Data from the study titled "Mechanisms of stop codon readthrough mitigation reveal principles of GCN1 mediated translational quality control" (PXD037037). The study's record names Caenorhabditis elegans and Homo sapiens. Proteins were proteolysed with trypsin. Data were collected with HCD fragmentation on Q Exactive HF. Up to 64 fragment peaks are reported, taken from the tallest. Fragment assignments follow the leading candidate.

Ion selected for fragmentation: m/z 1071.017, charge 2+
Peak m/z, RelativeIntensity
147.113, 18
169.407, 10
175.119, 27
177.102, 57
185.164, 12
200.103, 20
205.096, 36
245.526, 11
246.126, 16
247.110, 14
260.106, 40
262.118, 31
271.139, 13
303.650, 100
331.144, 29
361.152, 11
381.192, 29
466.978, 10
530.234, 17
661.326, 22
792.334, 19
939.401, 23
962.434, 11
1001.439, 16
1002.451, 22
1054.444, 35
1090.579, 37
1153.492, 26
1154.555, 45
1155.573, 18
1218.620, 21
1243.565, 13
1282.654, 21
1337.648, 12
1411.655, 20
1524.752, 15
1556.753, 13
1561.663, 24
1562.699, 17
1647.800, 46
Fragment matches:
y1 147.11
b2 260.11
int AQA 271.14
b3 331.14
b5 530.23
y10-CH4SO 1090.58
y10 1154.56
y12 1282.65
y13 1411.66
y14 1524.75
Proposed peptide: MQAQASIEGAPEVTM(ox)SSLFK (high, 90%)
Molecular formula: C91H149N23O32S2; Monoisotopic mass: 2140.0180 Da; Intensity explained: 26%; Backbone bonds with an ion: 8 of 19; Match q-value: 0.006; From protein: Mitochondrial adenyl nucleotide antiporter SLC25A25 (SLC25A25, Q6KCM7); Taxon: Homo sapiens; Measured neutral mass: 2140.019 Da